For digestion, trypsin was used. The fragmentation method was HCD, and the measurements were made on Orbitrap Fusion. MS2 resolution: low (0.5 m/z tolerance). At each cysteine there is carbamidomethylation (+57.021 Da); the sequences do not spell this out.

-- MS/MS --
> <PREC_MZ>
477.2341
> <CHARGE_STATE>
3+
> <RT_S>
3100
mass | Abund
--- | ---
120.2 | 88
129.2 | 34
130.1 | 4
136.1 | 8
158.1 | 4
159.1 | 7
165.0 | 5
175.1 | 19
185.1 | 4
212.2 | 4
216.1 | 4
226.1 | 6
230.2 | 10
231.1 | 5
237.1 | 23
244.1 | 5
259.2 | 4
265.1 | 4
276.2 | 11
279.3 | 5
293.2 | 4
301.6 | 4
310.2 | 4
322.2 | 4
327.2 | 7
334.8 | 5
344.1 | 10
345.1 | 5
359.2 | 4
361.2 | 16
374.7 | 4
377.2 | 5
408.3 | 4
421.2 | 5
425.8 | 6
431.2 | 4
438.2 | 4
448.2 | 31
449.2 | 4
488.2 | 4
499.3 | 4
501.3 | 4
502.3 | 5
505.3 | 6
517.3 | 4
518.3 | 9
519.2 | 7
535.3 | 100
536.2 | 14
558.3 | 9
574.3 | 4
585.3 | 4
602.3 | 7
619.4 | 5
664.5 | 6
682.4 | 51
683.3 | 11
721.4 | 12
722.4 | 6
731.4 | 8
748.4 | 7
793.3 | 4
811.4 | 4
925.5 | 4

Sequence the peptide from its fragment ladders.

With m/z 477.2341 and charge 3+, the precursor has a neutral mass of 1428.680 Da.

Reading from the C-terminal end, the y series starts at water plus a proton (19.018):
y1 175.1: +156.1 = R
y2 361.2: +186.1 = W
y3 448.2: +87.0 = S
y4 535.3: +87.1 = S
y5 682.4: +147.1 = F
y6 811.4: +129.0 = E
y7 925.5: +114.1 = N
What is left from the last y ion to MH+: 504.2 = a stretch that the mass alone does not identify

From a start of one proton (1.007), the b ions read from the N-terminal end:
b2 230.2: +229.2 = possibly D + N, or K/Q + T
b3 377.2: +147.0 = F
b4 505.3: +128.1 = K/Q
b6 748.4: +243.1 = possibly D + K/Q, or E + N, or G + W, or R + S

These steps get as far as [229.2]F(K/Q)NEFSSWR, leaving the gaps open.

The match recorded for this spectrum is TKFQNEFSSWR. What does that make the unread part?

229.2: TK, 229.143 by calculation
Peptide mass: 1428.679 Da (calculated).

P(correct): 98%
Matched peaks:
  120.2 imm F
  158.1 y1-NH3+
  159.1 imm W
  175.1 y1+
  212.2 b2-H2O+
  230.2 b2+
  310.2 b5++
  344.1 y2-NH3+
  359.2 b3-H2O+
  361.2 y2+
  374.7 b6++
  377.2 b3+
  431.2 y3-NH3+
  448.2 y3+
  449.2 y3+ isotope
  488.2 b4-NH3+
  505.3 b4+
  518.3 y8-H2O++ or y4-NH3+
  535.3 y4+
  536.2 y4+ isotope
  682.4 y5+
  683.3 y5+ isotope
  748.4 b6+
  811.4 y6+
  925.5 y7+